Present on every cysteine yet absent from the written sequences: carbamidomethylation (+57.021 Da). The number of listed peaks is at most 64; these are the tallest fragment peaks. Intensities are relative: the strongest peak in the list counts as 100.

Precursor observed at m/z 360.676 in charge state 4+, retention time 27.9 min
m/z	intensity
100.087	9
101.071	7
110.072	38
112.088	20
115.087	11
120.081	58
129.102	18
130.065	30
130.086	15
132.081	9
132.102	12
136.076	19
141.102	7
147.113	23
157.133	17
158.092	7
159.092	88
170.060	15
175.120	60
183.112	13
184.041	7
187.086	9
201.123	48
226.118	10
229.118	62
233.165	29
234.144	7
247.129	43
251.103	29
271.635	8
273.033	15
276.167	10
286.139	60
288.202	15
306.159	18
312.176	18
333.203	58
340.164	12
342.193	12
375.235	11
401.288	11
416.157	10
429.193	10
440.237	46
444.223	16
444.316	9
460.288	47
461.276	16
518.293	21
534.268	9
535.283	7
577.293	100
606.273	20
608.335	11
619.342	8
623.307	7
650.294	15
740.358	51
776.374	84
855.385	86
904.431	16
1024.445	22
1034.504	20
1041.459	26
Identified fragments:
- 175.12: y1
- 312.18: y2
- 440.24: y3
- 577.29: y4
- 740.36: y5
- 855.39: y6
- 1041.46: y7
- 286.14: b3
- 158.09: y1-NH3
- 1024.45: y7-NH3
- 416.16: int(DYH)
- 101.07: imm. Q
- 110.07: imm. H
- 112.09: imm. R-NH3
- 136.08: imm. Y
- 159.09: imm. W
Assignment: LGDLWDYHQHR (near certain, 99%)
Calculated mass: 1438.6742 Da
Intensity explained: 41%
Bond coverage: 8 of 10
Observed mass: 1438.675 Da
Residues whose order the peaks leave open: L1-D3

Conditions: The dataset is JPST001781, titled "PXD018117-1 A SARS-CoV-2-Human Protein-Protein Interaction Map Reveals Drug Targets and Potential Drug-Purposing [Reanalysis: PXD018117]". Digestion protease: trypsin. The instrument in this experiment was Q Exactive Plus.